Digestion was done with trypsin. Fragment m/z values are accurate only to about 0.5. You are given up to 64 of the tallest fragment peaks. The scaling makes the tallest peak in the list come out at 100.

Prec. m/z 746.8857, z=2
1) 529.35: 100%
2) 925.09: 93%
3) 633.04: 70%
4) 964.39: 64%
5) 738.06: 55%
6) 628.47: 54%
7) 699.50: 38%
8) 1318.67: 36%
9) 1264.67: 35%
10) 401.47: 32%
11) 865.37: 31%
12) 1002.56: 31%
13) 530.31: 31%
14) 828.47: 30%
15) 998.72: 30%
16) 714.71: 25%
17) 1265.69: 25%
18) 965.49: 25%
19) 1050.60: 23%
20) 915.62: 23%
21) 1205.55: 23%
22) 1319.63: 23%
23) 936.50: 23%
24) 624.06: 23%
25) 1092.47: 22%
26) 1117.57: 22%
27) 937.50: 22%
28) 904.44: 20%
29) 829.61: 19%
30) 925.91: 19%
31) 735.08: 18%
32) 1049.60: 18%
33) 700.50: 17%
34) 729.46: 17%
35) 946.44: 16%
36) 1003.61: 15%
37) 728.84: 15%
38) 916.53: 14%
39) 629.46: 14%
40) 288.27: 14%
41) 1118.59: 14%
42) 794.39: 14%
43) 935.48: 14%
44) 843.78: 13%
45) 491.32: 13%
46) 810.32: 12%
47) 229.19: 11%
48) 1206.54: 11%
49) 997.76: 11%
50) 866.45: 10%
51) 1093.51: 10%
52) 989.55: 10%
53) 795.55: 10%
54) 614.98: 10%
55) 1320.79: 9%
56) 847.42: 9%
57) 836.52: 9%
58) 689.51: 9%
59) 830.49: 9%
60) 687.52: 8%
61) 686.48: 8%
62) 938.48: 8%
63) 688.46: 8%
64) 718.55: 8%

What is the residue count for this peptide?
13 residues long.

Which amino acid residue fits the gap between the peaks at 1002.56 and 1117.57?
Subtraction gives 115.01, which matches the residue mass of aspartate (D) (115.03).

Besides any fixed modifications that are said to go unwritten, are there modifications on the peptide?
No modifications to list.

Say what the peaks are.
y2 +LR (288.27) | y3 +L (401.47) | y4 +Q (529.35) | y5 +V (628.47) | y6 +A (699.50) | y7 +E (828.47) | y8 +S (915.62) | y9 +S (1002.56) | y10 +D (1117.57) | y11 +F (1264.67) | y11^2+ (633.04) | b2 +VE (229.19) | b4 +FD (491.32) | b7 +SSE (794.39) | b8 +A (865.37) | b9 +V (964.39) | b10 +Q (1092.47) | b11 +L (1205.55) | b12 +L (1318.67) | b8-H2O (847.42) | b9-H2O (946.44) | prec-H2O^2+ (738.06) | y4 isotope (530.31) | y5 isotope (629.46) | y6 isotope (700.50) | y7 isotope (829.61) | b8 isotope (866.45) | y8 isotope (916.53) | b9 isotope (965.49) | y9 isotope (1003.61) | b10 isotope (1093.51) | y10 isotope (1118.59) | b11 isotope (1206.54) | y11 isotope (1265.69) | b12 isotope (1319.63)

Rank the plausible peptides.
{"VEFDSSEAVQLLR": 0.99}

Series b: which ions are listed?
b2, b4, b7, b8, b9, b10, b11 and b12.

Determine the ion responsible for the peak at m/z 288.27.
m/z 288.27 is y2: the last 2 residues (LR), charge 1+.